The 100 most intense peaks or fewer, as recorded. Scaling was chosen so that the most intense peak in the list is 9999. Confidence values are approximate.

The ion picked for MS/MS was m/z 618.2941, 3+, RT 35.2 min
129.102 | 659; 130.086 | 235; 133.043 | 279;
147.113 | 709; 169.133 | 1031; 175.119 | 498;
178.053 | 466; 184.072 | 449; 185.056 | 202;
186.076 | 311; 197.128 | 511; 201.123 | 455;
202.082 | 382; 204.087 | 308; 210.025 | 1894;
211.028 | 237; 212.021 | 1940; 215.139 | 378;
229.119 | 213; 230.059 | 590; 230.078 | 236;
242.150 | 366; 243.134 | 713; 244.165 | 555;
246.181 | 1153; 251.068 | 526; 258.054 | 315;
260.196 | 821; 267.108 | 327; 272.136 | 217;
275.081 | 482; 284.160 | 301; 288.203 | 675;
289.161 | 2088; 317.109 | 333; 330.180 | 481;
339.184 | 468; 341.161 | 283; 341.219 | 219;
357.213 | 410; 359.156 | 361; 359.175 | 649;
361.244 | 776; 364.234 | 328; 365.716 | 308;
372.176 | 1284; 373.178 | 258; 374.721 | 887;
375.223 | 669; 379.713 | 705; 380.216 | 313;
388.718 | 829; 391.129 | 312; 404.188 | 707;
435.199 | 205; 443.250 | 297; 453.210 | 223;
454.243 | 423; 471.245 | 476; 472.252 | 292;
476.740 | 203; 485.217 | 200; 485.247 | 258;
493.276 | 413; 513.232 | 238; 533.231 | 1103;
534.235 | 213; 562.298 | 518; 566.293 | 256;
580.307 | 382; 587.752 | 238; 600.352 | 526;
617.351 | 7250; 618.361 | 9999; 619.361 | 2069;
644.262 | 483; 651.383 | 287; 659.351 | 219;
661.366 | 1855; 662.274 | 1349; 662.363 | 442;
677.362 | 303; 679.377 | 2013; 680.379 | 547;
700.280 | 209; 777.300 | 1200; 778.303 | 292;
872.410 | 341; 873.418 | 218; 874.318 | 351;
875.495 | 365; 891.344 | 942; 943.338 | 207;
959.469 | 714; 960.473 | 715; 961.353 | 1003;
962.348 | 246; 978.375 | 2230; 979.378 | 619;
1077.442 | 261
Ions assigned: y1 = 175.12; y2-NH3 = 272.14; int(SVP) = 284.16; y2 = 289.16; int(SND) = 317.11; b3 = 364.23; b7-H2O++ = 379.71; b7-H2O++ M+1 = 380.22; b7++ = 388.72; y3 = 404.19; int(HESV) = 453.21; b4 = 493.28; int(PVSND) = 513.23; y4 = 533.23; y4 M+1 = 534.24; b5-H2O = 562.30; b5 = 580.31; y10++ = 587.75; y5-H2O = 644.26; a6 = 651.38; b6-H2O = 661.37; y5 = 662.27; b6-H2O M+1 = 662.36; b6 = 679.38; b6 M+1 = 680.38; y6 = 777.30; y6 M+1 = 778.30; y7-NH3 = 874.32; b8 = 875.50; y7 = 891.34; y8-NH3 = 961.35; y8-NH3 M+1 = 962.35; y8 = 978.38; y8 M+1 = 979.38; y9 = 1077.44
Best match: LLHESVPVSNDEEDNR
Match confidence: very high, 99%
Modifications: none
Molecular formula: C76H121N23O31
Precursor mass error: +0.3 ppm
Explained intensity: 32%
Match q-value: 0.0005
Source protein: serine--tRNA ligase (PLOB_00046572, A0ABN8PTH4)
Position in protein: 169-184
Observed mass: 1851.860 Da
Residues the ladder does not order: L1-H3

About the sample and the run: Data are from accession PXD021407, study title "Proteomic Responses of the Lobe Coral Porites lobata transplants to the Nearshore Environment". The sample was prepared from Porites lobata. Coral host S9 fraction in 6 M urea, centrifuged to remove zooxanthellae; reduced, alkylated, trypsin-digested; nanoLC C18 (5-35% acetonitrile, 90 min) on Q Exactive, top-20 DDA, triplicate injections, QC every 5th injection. Sample conditions: material: coral fragment; extract: host S9 post-mitochondrial protein fraction, tryptic digest. The enzyme used for digestion was trypsin. Fragmentation was carried out by HCD, with Q Exactive as the instrument.